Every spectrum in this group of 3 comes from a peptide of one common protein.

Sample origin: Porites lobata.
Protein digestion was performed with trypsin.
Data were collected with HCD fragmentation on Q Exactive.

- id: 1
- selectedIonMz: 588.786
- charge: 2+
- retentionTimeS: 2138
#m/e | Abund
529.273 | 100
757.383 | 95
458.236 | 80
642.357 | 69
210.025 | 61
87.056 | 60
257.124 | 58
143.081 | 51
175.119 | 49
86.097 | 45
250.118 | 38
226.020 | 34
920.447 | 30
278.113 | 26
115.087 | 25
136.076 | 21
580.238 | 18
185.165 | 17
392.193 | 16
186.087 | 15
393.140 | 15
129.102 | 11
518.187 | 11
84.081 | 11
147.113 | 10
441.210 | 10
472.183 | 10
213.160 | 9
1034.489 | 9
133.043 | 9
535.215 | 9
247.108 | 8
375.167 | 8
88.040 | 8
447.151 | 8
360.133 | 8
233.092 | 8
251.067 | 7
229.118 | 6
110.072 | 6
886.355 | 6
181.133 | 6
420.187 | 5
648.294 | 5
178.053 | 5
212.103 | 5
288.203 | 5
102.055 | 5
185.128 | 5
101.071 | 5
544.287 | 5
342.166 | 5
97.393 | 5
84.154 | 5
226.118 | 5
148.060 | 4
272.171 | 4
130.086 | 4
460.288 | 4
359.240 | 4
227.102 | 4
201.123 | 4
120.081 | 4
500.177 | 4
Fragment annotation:
175.119 y1 +R
458.236 y4 +PAD
529.273 y5 +A
642.357 y6 +I
757.383 y7 +D
920.447 y8 +Y
1034.489 y9 +N
143.081 b2 +AA
257.124 b3 +N
420.187 b4 +Y
535.215 b5 +D
648.294 b6 +I
441.210 y4-NH3
518.187 b5-NH3
115.087 a2
392.193 a4
185.128 IA internal
186.087 AN internal
201.123 DI-CO internal
229.118 DI internal
250.118 NY-CO internal
278.113 NY internal
393.140 NYD internal
86.097 imm(L/I)
87.056 imm(N)
88.040 imm(D)
136.076 imm(Y)
Candidates:
  AANYDIAPADR 99%

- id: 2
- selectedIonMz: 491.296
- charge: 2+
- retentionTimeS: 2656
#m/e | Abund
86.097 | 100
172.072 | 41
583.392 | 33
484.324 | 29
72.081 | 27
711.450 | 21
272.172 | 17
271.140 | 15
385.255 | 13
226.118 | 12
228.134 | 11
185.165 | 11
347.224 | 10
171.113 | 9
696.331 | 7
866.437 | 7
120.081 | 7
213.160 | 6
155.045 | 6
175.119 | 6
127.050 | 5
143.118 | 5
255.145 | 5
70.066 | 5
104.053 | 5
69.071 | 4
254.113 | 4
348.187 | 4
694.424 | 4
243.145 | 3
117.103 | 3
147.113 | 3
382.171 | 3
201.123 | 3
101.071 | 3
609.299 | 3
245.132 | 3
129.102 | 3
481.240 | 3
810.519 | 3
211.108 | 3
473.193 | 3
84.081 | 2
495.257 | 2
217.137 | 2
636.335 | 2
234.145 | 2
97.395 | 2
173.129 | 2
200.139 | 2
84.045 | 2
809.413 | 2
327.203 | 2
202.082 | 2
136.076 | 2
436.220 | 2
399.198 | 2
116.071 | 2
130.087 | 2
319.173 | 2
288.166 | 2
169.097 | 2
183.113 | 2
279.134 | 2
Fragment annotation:
175.119 y1 +R
272.172 y2 +P
385.255 y3 +L
484.324 y4 +V
583.392 y5 +V
711.450 y6 +Q
810.519 y7 +V
172.072 b2 +GN
271.140 b3 +V
399.198 b4 +Q
255.145 y2-NH3
694.424 y6-NH3
155.045 b2-NH3
254.113 b3-NH3
382.171 b4-NH3
481.240 b5-NH3
243.145 a3
185.165 VL-CO internal
200.139 VQ-CO internal
213.160 VL internal
228.134 VQ internal
327.203 VQV internal
70.066 imm(P)
72.081 imm(V)
84.045 imm(Q-NH3)
86.097 imm(L/I)
101.071 imm(Q)
Candidates:
  GNVQVVLPR 99%

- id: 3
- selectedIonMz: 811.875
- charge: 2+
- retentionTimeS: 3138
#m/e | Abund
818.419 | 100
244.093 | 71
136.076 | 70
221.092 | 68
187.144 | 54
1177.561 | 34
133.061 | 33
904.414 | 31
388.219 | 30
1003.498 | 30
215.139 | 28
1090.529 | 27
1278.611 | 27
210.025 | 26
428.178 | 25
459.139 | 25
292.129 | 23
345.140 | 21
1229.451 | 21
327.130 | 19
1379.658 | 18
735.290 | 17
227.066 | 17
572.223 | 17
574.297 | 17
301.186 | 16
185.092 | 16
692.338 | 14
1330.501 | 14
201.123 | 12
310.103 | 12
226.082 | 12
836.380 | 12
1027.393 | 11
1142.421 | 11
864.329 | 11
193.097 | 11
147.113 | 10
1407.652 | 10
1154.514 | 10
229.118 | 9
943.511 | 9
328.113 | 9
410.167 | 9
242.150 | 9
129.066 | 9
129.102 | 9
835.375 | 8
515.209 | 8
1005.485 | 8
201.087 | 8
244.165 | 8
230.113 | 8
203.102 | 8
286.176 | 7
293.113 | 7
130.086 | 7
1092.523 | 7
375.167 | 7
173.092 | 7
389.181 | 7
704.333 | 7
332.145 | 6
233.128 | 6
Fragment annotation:
147.113 y1 +K
244.165 y2 +P
301.186 y3 +G
388.219 y4 +S
574.297 y5 +W
818.419 y7 +PF
1003.498 y9 +GQ
1090.529 y10 +S
1177.561 y11 +S
1278.611 y12 +T
1379.658 y13 +T
244.093 b2 +DQ
345.140 b3 +T
129.102 y1-H2O
130.086 y1-NH3
704.333 y6-NH3
226.082 b2-H2O
227.066 b2-NH3
327.130 b3-H2O
328.113 b3-NH3
428.178 b4-H2O
515.209 b5-H2O
185.092 TT-H2O internal
203.102 TT internal
230.113 QT internal
Candidates:
  DQTTSSGQPFWSGPK 99%

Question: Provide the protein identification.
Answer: E1 ubiquitin-activating enzyme (PLOB_00023557, A0ABN8NMJ7).

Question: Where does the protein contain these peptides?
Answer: GNVQVVLPR (303-311), DQTTSSGQPFWSGPK (430-444), AANYDIAPADR (569-579).

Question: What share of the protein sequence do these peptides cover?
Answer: 35 of its 757 residues (5%).